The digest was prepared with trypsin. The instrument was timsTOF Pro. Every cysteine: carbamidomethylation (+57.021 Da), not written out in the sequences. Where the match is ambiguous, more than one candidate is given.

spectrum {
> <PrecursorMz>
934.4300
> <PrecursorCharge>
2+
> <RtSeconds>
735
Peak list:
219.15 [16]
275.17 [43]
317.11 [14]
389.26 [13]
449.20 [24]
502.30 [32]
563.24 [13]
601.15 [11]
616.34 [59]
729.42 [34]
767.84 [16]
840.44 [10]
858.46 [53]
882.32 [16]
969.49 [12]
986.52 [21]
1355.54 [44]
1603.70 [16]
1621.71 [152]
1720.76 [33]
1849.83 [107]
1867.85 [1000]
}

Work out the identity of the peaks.
y2 +QK 275.17
y4 +NI 502.30
y5 +N 616.34
y6 +L 729.42
y7 +E 858.46
y8 +Q 986.52
y13^2+ 767.84
y14 +S 1621.71
b4 449.20
b5 +N 563.24
y8-17 969.49
y14-18 1603.70
a2 219.15
p 1867.85
int SDN 317.11

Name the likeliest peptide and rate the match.
FVSDNDGM(ox)QELNNIQK (99%)